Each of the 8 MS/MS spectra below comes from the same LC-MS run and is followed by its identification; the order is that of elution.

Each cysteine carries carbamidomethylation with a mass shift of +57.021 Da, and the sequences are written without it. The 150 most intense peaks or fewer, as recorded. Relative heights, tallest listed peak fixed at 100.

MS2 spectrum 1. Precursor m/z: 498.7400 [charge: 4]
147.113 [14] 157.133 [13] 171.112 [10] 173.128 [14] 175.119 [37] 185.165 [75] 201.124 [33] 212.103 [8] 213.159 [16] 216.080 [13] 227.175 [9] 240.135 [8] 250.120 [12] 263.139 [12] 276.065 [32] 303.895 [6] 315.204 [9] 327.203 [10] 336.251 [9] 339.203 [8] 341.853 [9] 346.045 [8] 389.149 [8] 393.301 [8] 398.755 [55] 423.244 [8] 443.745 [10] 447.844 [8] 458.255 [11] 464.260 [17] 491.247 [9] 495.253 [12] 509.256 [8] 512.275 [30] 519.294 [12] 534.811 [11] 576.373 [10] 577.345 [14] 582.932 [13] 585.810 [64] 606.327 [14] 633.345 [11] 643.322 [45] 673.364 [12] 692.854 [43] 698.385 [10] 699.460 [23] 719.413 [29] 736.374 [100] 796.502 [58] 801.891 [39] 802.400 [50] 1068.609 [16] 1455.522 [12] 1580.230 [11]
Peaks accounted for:
175.119	y1 +R
673.364	y6
443.745	y8 2+ +GR
512.275	y9 2+ +H
341.853	y9 3+
585.810	y10 2+ +F
643.322	y11 2+ +D
692.854	y12 2+ +V
736.374	y13 2+ +S
491.247	y13 3+
801.891	y14 2+ +M
389.149	b3 +IDC
201.124	a2
802.400	y14 2+ isotope
Best match: IDCMSVDFHGRPSSLNR isolated at M+1 [99%]
Modified residues: only the fixed ones
Matched intensity: 43%
Observed mass: 1990.931 Da (M+1 peak)

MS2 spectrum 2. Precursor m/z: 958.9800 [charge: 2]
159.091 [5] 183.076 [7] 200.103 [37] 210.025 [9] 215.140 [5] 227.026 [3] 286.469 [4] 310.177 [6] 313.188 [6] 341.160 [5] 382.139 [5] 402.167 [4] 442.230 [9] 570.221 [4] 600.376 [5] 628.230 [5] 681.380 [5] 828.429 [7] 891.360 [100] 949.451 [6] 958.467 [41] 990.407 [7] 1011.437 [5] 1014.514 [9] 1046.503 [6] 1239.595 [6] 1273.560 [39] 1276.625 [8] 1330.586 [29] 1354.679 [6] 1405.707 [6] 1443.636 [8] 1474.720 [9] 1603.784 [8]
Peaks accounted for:
828.429	y6
1014.514	y7 +W
1474.720	y11
200.103	b2 +AQ
313.188	b3 +I
442.230	b4 +E
183.076	b2-NH3
159.091	imm. W
Best match: AQIEAQNFWFTYNRK isolated at M+1 [90%]
Modified residues: none
Matched intensity: 21%
Observed mass: 1915.945 Da (M+1 peak)

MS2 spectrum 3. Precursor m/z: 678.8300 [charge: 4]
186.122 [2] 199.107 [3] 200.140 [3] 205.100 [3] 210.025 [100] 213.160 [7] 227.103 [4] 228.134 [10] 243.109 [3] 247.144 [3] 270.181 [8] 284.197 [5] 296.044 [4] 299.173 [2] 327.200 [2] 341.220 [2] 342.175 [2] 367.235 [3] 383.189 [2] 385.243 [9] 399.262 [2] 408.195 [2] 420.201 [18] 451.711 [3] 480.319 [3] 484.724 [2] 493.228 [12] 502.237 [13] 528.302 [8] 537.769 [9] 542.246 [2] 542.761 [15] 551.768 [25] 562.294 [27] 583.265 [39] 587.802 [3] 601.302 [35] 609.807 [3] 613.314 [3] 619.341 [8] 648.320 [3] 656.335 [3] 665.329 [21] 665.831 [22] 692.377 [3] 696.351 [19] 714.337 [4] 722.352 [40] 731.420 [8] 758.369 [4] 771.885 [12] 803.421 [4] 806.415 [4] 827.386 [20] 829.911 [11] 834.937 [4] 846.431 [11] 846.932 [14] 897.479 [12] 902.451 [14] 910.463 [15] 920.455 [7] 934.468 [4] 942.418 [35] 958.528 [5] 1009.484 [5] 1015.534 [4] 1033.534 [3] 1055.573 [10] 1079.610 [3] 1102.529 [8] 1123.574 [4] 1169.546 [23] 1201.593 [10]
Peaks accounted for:
420.201	y4
583.265	y5 +Y
696.351	y6 +I
827.386	y7 +M
942.418	y8 +D
1169.546	y10 +NI
758.369	b6
408.195	b7 2+ +G
451.711	b8 2+ +S
502.237	b9 2+ +T
1102.529	b10 +V
551.768	b10 2+
1201.593	b11 +V
601.302	b11 2+
665.329	b12 2+ +Q
722.352	b13 2+ +N
771.885	b14 2+ +V
846.431	y15-NH3 2+
493.228	b9-H2O 2+
542.761	b10-H2O 2+
656.335	b12-H2O 2+
200.140	VQ-CO internal
228.134	VQ internal
243.109	QN internal
342.175	VQN internal
665.831	b12 2+ isotope
846.932	y15-NH3 2+ isotope
Best match: SFRTEHGSTVVQNVNIDMIYGGMR isolated at M+1 [98%]
Modified residues: none
Matched intensity: 55%
Observed mass: 2711.291 Da (M+1 peak)

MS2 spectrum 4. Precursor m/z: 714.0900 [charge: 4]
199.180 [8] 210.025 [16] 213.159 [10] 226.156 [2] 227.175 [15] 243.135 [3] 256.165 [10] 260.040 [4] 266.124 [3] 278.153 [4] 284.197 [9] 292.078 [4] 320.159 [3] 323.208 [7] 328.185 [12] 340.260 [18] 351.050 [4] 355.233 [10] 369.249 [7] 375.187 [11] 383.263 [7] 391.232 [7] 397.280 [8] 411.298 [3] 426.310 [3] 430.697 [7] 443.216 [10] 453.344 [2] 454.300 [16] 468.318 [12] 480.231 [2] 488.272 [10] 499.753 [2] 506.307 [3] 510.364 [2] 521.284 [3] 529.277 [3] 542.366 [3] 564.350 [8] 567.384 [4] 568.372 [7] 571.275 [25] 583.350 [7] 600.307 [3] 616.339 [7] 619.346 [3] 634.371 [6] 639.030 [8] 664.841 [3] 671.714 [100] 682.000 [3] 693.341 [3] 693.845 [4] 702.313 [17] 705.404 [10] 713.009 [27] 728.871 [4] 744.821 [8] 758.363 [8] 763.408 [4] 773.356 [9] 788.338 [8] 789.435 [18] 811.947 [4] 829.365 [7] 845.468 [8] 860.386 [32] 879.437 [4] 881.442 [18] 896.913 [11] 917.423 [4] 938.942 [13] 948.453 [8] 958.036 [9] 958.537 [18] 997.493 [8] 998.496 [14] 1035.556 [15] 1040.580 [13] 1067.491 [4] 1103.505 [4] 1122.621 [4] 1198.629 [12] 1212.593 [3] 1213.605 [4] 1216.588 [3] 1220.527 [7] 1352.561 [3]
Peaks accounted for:
443.216	y3 +MHR
571.275	y4 +Q
702.313	y5 +M
773.356	y6 +A
860.386	y7 +S
430.697	y7 2+
480.231	y8 2+ +V
1220.527	y10 +CT
744.821	y12 2+ +HM
788.338	y13 2+ +S
256.165	b3 +ALA
369.249	b4 +L
506.307	b5 +H
634.371	b6 +Q
705.404	b7 +A
896.913	b16 2+
938.942	b17-NH3 2+
1067.491	b20-NH3 2+
Best match: ALALHQAIECGISHMCTVSAMQMHR isolated at M+1 [99%]
Modified residues: only the fixed ones
Matched intensity: 24%
Observed mass: 2852.331 Da (M+1 peak)

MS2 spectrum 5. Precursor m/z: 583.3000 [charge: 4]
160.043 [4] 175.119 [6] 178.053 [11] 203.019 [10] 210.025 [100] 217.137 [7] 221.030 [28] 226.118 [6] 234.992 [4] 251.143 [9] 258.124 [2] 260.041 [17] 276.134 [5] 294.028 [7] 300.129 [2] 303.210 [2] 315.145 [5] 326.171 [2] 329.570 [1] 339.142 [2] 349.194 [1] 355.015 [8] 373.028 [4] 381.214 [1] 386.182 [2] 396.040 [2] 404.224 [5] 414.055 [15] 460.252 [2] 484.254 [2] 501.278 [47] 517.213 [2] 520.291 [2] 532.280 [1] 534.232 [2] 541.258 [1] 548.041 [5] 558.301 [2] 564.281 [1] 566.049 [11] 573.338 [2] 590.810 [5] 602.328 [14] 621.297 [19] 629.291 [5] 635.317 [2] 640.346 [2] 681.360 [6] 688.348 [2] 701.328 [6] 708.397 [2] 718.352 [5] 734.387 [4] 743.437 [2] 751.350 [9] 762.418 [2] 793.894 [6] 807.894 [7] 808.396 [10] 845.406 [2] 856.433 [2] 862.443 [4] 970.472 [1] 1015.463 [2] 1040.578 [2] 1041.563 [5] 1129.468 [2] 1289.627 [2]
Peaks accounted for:
175.119	y1 +R
404.224	y3 +QT
501.278	y4 +P
251.143	y4 2+
602.328	y5 +T
1040.578	y9
520.291	b4
762.418	b6 +EI
1289.627	b10
751.350	b12 2+ +PD
807.894	b13 2+ +I
484.254	y4-NH3
970.472	y16-NH3 2+
217.137	a2
326.171	PDI internal
808.396	b13 2+ isotope
Best match: MIKFEIMQMHPDIITPQTR isolated at M+1 [98%]
Modified residues: none
Matched intensity: 27%
Observed mass: 2329.171 Da (M+1 peak)

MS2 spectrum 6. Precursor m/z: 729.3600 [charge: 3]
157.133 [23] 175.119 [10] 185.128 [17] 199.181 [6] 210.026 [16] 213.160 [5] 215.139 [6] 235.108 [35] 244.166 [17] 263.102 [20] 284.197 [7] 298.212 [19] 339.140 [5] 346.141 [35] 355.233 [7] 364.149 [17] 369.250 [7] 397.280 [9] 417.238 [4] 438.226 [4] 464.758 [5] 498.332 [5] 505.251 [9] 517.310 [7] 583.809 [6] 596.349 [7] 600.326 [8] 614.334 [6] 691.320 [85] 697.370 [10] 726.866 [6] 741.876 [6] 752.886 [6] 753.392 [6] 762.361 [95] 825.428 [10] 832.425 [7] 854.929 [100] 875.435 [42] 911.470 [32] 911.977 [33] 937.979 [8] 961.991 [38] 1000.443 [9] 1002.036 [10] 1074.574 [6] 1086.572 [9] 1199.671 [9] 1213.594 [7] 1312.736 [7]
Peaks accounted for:
175.119	y1 +R
583.809	y9 2+
697.370	y11 2+ +QV
854.929	y13 2+ +WE
911.470	y14 2+ +L
961.991	y15 2+ +T
263.102	b2 +DF
364.149	b3 +T
752.886	y12-H2O 2+
346.141	b3-H2O
235.108	a2
753.392	y12-H2O 2+ isotope
911.977	y14 2+ isotope
Best match: DFTLWEQVLNEENVHRR isolated at M+1 [90%]
Modified residues: none
Matched intensity: 40%
Observed mass: 2185.058 Da (M+1 peak)

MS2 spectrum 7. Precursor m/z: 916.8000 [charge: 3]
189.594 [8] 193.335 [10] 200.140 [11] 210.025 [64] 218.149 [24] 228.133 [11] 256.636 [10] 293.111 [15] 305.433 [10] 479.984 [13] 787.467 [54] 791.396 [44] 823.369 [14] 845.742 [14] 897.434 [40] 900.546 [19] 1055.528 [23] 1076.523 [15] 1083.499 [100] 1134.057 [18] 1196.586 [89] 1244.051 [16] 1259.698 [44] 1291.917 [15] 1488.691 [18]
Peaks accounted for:
218.149	y2 +AK
787.467	y7
900.546	y8 +I
1259.698	y12
897.434	b7
1083.499	b9 +GE
1196.586	b10 +I
1488.691	b12 +YE
200.140	y2-H2O
228.133	NI internal
Best match: FYRDAMIGEIYEGTSNIQLNTIAK isolated at M+1 [90%]
Modified residues: none
Matched intensity: 59%
Observed mass: 2747.378 Da (M+1 peak)

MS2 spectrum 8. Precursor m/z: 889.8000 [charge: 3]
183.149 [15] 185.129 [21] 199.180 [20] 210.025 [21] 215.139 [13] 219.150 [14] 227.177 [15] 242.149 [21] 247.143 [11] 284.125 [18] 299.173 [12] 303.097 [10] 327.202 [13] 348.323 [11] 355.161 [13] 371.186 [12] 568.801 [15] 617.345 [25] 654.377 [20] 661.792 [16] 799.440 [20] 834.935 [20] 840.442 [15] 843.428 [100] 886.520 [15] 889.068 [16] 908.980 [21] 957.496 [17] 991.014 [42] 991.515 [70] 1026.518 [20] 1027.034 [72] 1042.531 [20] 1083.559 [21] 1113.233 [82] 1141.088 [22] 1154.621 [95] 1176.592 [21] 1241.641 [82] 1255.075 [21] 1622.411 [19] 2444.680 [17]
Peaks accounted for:
617.345	y5
843.428	y7 +PE
1154.621	y10 +PLT
1241.641	y11 +S
1042.531	y18 2+
242.149	b2 +QL
568.801	y10-H2O 2+
327.202	LVN internal
Best match: QLPIMGSLVNWWSPLTPESQNIR isolated at M+1 [85%] / another sequence or form [15%]
Modified residues: none
Matched intensity: 32%
Observed mass: 2666.378 Da (M+1 peak)

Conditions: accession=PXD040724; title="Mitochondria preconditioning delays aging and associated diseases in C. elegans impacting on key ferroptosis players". Source organism: Caenorhabditis elegans. The study asks whether mild iron depletion, through frataxin silencing or the iron chelator bipyridine, protects C. elegans against hypoxia-, age- and proteotoxicity-induced neuromuscular decline, possibly by counteracting ferroptosis. Proteomics of worm lysates was used to examine the mechanism. Sample details: material: whole worms; extract: tryptic digest of worm lysate. Peptides were produced with trypsin as the protease. Spectrometer: Q Exactive.